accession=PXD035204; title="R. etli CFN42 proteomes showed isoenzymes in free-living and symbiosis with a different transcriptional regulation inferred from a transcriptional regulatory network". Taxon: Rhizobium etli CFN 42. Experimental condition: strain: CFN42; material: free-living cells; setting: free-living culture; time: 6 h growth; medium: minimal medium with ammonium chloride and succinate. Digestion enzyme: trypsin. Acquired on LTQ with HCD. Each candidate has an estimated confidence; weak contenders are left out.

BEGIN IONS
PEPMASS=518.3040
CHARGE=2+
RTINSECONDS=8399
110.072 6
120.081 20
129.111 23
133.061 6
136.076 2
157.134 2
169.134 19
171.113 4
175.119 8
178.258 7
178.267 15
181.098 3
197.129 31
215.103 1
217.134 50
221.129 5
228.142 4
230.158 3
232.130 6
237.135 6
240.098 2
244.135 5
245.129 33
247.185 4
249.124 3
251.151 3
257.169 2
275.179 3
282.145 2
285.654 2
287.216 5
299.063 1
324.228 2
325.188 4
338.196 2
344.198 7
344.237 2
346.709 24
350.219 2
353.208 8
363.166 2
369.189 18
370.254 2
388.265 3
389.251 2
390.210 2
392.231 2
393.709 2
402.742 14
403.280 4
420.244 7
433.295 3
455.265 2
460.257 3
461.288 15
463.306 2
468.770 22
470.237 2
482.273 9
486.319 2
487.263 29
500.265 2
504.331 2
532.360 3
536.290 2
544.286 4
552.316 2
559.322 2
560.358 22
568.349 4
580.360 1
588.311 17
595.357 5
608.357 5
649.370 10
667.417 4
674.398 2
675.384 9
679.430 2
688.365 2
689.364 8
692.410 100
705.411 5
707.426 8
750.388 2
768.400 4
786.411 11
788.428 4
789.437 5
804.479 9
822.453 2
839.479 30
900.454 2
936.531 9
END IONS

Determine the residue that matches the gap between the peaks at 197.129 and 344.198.
The gap is 147.069, which matches phenylalanine (F), residue mass 147.068.

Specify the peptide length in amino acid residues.
Number of residues: 9.

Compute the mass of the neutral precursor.
Result 1034.593 Da; calc: (m/z − 1.00728) × 2.

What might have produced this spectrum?
VPFPLLHVN - 99%

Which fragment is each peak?
immonium H 110.072; immonium F 120.081; y1 133.061; a2 169.134; b2 197.129; y2-NH3 215.103; internal PF-CO 217.134; y2 232.130; internal HV 237.135; internal PF 245.129; internal LH 251.151; internal PLL 324.228; y6-NH3(2+) 338.196; b3 344.198; y6(2+) 346.709; internal LHV 350.219; y3 369.189; b7(2+) 402.742; y7(2+) 420.244; internal PFPL 455.265; y8-NH3(2+) 460.257; internal PLLH 461.288; internal LLHV 463.306; y8(2+) 468.770; y4 482.273; internal PLLHV 560.358; internal PFPLL 568.349; y5 595.357; b6 667.417; y6-NH3 675.384; y6 692.410; internal PFPLLH 705.411; b7 804.479; y7-NH3 822.453; y7 839.479; y8 936.531